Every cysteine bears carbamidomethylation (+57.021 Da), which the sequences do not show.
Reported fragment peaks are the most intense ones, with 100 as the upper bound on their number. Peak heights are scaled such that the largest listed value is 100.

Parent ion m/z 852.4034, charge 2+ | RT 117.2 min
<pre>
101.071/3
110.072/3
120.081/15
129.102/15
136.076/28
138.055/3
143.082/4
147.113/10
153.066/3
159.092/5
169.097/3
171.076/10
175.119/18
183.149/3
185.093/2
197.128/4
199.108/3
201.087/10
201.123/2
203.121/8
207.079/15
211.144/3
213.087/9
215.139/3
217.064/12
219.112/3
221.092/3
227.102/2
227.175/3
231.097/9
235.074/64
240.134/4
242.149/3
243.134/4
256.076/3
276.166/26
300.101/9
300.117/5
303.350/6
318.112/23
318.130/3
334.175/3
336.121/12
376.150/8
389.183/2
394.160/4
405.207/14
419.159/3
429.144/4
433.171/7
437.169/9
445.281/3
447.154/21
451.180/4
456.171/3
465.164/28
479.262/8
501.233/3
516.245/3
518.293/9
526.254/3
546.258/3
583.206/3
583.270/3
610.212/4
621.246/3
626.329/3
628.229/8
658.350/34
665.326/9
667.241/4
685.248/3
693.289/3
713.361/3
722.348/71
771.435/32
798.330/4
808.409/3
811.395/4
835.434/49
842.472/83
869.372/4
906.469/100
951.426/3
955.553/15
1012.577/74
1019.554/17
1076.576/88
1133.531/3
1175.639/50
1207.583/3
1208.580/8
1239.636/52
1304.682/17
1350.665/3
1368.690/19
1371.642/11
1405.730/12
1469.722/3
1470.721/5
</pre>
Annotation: y1 +R at 175.119, y2 +T at 276.166, y3 +E at 405.207, y4 +I at 518.293, y5 +M[+15.9949] at 665.326, y6 +G at 722.348, y7 +L at 835.434, y8 +A at 906.469, y9 +I at 1019.554, y10 +G at 1076.576, y11 +Y at 1239.636, y12 +E at 1368.690, y13 +T at 1469.722, b2 +M[+15.9949]S at 235.074, b3 +T at 336.121, b4 +E at 465.164, b5 +Y at 628.229, b6 +G at 685.248, b7 +I at 798.330, b8 +A at 869.372, y6-CH4SO at 658.350, y7-CH4SO at 771.435, y8-CH4SO at 842.472, y9-CH4SO at 955.553, y10-CH4SO at 1012.577, y11-CH4SO at 1175.639, y12-CH4SO at 1304.682, y12-H2O at 1350.665, y13-CH4SO at 1405.730, b2-CH4SO at 171.076, b2-H2O at 217.064, b3-H2O at 318.112, b4-H2O at 447.154, b5-H2O at 610.212, b6-CH4SO at 621.246, b6-H2O at 667.241, a2 at 207.079, a4 at 437.169, int(TE-H2O) at 213.087, int(IE-CO) at 215.139, int(YG) at 221.092, int(TE) at 231.097, int(GIA) at 242.149, int(IE) at 243.134, int(STE-H2O) at 300.117, int(STE) at 318.130, int(YGI) at 334.175, int(TEY-H2O) at 376.150, int(ALGM[+15.9949]) at 389.183, int(TEY) at 394.160, int(TEYG) at 451.180, immonium Y at 136.076, y13 13C at 1470.721
Leading candidate: M[+15.9949]STEYGIALGM[+15.9949]IETR
Estimated confidence: very strong
Modifications: oxidation on M1 and oxidation on M11
Bonds covered: 13 of 14
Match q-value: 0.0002

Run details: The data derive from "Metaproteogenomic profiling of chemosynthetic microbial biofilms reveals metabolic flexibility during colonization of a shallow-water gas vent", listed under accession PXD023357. Recorded for this sample: organism: microbial mat metagenome (Epsilon- and Gammaproteobacteria); material: filamentous microbial biofilm; setting: shallow-water marine gas vent, about 3 m depth; extract: total protein, Laemmli buffer and urea, in-gel trypsin digest; method: label-free nanoLC-MS/MS, C18, Q Exactive HF, data-dependent acquisition. The peptides result from digestion with trypsin.